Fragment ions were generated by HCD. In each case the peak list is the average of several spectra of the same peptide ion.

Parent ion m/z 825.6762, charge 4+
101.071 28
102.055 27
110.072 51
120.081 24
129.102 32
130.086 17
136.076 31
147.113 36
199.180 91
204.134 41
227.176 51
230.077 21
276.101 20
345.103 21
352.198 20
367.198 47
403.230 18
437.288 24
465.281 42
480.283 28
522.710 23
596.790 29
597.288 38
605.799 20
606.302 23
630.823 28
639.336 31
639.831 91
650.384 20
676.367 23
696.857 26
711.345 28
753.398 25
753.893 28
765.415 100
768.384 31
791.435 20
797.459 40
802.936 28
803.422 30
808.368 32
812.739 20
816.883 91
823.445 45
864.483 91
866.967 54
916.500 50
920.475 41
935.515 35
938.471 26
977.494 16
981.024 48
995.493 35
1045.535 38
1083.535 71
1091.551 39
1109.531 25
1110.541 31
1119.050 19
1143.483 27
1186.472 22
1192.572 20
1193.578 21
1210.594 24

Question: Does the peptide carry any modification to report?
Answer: Yes, it has oxidation on M19 and deamidation on N23.

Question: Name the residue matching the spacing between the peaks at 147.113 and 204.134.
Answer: Spacing 57.021 -> glycine (G), residue mass 57.021.

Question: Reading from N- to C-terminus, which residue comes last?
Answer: K (lysine).

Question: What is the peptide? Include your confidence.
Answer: IITDNLKQEEHAIVQVEEM(+15.99)QAVN(+0.98)AVLYGK
Probability correct: 99%

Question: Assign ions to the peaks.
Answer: {"immonium Q": 101.071, "immonium E": 102.055, "immonium H": 110.072, "y1-18": 129.102, "y1-17": 130.086, "immonium Y": 136.076, "y1": 147.113, "a2": 199.180, "y2": 204.134, "b2": 227.176, "int DN": 230.077, "int M(+15.99)Q": 276.101, "y3": 367.198, "y4": 480.283, "y11-17^2": 597.288, "y11^2": 605.799, "y11^2 isotope": 606.302, "y6": 650.384, "b12^2": 696.857, "b13^2": 753.398, "b13^2 isotope": 753.893, "y7": 765.415, "b14^2": 802.936, "b21^3": 812.739, "y8": 864.483, "b15^2": 866.967, "b16^2": 916.500, "y9": 935.515, "b17^2": 981.024, "b18^2": 1045.535, "b19-17^2": 1110.541, "b19^2": 1119.050, "y11-17": 1193.578, "y11": 1210.594}